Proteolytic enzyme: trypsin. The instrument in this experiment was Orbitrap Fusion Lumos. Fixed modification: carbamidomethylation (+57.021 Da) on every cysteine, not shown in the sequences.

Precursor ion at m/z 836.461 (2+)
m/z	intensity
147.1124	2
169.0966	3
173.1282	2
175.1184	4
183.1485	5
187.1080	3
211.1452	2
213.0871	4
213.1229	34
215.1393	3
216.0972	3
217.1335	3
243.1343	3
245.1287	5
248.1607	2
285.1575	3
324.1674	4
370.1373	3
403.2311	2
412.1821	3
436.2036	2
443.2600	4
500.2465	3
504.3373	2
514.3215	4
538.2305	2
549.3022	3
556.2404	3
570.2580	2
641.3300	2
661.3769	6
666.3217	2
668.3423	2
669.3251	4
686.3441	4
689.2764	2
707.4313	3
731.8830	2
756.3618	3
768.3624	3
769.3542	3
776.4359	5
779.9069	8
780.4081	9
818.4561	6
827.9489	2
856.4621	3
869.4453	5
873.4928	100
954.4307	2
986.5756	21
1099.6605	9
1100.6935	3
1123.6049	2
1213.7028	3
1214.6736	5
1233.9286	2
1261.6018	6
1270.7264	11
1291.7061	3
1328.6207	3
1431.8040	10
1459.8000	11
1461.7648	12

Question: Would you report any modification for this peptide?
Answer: No, none to report.

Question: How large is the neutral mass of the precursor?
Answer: Taking the proton mass 1.00728 off the m/z and then multiplying by 2 gives 1670.907 Da.

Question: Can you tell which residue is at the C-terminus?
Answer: The residue is proline (P).

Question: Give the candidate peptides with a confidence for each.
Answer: VSSQGNLIPARPAPAPP
Probability: 99%

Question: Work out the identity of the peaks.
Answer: b2-H2O = 169.0966; internal-IP-CO = 183.1485; b2 = 187.1080; internal-IP = 211.1452; y2 = 213.1229; internal-SQ = 216.0972; internal-GNL = 285.1575; y6 = 549.3022; b6-NH3 = 556.2404; b7-NH3 = 669.3251; b7 = 686.3441; y8 = 776.4359; parent-NH3²⁺ = 827.9489; y9-NH3 = 856.4621; y9 = 873.4928; y10 = 986.5756; y11 = 1099.6605; y12 = 1213.7028; y13 = 1270.7264; b13 = 1291.7061; a15 = 1431.8040; b15 = 1459.8000